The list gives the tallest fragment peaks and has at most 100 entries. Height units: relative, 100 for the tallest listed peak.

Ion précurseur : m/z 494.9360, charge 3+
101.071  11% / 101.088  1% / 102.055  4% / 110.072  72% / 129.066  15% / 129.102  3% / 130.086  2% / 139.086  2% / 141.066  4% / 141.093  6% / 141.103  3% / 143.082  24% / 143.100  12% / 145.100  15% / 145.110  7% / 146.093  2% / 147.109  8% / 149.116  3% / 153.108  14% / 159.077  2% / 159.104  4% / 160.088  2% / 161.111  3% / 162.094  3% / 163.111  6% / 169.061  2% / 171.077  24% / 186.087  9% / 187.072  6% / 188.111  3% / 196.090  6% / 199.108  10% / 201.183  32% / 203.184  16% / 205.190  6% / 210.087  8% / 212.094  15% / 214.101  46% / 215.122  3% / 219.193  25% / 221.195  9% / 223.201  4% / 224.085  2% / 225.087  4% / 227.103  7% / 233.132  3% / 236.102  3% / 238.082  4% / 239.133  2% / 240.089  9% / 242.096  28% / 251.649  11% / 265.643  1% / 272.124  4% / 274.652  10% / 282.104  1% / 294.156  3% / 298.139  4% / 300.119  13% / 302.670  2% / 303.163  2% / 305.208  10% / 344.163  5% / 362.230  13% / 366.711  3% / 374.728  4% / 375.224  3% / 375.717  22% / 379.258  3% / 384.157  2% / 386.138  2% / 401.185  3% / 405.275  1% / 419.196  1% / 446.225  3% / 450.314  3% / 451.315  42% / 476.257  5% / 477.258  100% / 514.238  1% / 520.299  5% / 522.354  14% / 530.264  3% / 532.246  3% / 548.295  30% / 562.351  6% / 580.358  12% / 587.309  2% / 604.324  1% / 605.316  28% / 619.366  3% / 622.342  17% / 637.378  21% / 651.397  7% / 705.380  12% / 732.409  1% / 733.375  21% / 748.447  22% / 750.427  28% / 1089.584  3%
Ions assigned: [(101.071, "immonium Q"), (102.055, "immonium E"), (300.119, "P[Oxidation]GE internal"), (305.208, "cleaved tag"), (362.230, "b1"), (366.711, "y4-H2O(2+)"), (375.717, "y4(2+)"), (451.315, "y1"), (477.258, "b2"), (520.299, "a3"), (548.295, "b3"), (562.351, "y2-H2O"), (580.358, "y2"), (587.309, "b4-H2O"), (605.316, "b4"), (619.366, "y3-H2O"), (637.378, "y3"), (705.380, "a5"), (732.409, "y4-H2O"), (733.375, "b5"), (750.427, "y4")]
Suggested sequence: [iTRAQ8plex]-GDAGQP[Oxidation]GEK[iTRAQ8plex] (90%)
PTMs: an iTRAQ 8-plex tag on the N-terminus, oxidation on P6 and an iTRAQ 8-plex tag on K9; Formula: C48[13C]14H103N17[15N]2O22; Precursor mass error: -5.0 ppm; Cleavages seen: 8 of 8; Protein match: Collagen alpha-1(III) chain (COL3A1, P02461); Protein's organism: Homo sapiens; Precursor neutral mass: 1481.786 Da

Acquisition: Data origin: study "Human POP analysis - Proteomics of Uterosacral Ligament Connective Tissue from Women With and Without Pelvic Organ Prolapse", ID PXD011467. Organism(s): Homo sapiens. Recorded for this sample: material: uterosacral ligament connective tissue. Protease: trypsin. Note that the instrument was Q Exactive.